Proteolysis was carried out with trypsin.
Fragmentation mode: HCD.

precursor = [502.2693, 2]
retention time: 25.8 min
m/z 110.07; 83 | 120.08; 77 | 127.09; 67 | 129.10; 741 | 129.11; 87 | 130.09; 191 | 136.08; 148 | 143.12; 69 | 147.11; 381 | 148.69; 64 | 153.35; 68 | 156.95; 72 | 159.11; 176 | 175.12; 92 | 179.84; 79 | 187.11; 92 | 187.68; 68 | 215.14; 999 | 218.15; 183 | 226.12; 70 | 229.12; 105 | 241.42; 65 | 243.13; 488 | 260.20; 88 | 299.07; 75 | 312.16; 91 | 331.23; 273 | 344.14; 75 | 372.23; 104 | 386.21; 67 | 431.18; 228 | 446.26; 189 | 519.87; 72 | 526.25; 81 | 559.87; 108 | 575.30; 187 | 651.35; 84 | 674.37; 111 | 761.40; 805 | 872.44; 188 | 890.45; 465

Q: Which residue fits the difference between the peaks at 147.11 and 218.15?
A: Subtraction gives 71.04, which matches the residue mass of alanine (A) (71.04).

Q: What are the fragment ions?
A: 147.11 y1 +K, 218.15 y2 +A, 331.23 y3 +L, 446.26 y4 +D, 575.30 y5 +E, 674.37 y6 +V, 761.40 y7 +S, 890.45 y8 +E, 243.13 b2 +IE, 129.10 y1-H2O, 130.09 y1-NH3, 872.44 y8-H2O, 312.16 b3-H2O, 215.14 a2, 159.11 int SV-CO, 187.11 int SV, 229.12 int VE, 344.14 int VED, 431.18 int SVED

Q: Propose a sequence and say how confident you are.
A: IESVEDLAK (0.99)

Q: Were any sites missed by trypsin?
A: Missed sites: 0.

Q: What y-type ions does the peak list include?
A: y1, y2, y3, y4, y5, y6, y7 and y8.

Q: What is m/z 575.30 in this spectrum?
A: m/z 575.30 is identified as y5, representing the last 5 residues (EDLAK), charge 1+.